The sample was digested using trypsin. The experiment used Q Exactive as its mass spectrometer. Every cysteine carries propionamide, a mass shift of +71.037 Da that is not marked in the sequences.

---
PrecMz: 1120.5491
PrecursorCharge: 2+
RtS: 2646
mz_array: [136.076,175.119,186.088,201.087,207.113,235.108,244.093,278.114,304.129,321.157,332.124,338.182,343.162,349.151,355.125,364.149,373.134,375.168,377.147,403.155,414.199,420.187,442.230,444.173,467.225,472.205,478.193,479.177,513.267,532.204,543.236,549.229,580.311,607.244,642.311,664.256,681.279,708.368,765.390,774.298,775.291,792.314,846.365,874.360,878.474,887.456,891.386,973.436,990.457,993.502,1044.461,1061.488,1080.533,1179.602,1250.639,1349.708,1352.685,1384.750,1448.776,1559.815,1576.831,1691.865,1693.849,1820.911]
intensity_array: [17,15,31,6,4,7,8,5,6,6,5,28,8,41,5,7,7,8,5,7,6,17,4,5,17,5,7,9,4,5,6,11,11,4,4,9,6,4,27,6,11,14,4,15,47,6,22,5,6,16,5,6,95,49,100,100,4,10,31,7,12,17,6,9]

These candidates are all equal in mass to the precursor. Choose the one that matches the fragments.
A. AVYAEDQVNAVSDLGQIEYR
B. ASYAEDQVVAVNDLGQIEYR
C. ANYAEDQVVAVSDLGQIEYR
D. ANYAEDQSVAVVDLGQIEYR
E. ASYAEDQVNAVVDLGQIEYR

Option C: ANYAEDQVVAVSDLGQIEYR.

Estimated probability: 0.99
Peak annotations: y1 at 175.119; y2 at 338.182; y3 at 467.225; y4 at 580.311; y5 at 708.368; y6 at 765.390; y7 at 878.474; y8 at 993.502; y9 at 1080.533; y10 at 1179.602; y11 at 1250.639; y12 at 1349.708; y13 at 1448.776; y14 at 1576.831; y15 at 1691.865; y16 at 1820.911; b2 at 186.088; b3 at 349.151; b4 at 420.187; b5 at 549.229; b6 at 664.256; b7 at 792.314; b8 at 891.386; b9 at 990.457; b10 at 1061.488; y14-NH3 at 1559.815; b3-NH3 at 332.124; b5-NH3 at 532.204; b7-NH3 at 775.291; b8-NH3 at 874.360; b9-NH3 at 973.436; b10-NH3 at 1044.461; a3 at 321.157; internal AE at 201.087; internal YA-CO at 207.113; internal YA at 235.108; internal DQ at 244.093; internal NY at 278.114; internal DQV at 343.162; internal EDQ-H2O at 355.125; internal YAE at 364.149; internal EDQ at 373.134; internal DLGQ at 414.199; internal DQVV at 442.230; internal AEDQ at 444.173; internal EDQV at 472.205; internal NYAE at 478.193; internal YAED at 479.177; immonium Y at 136.076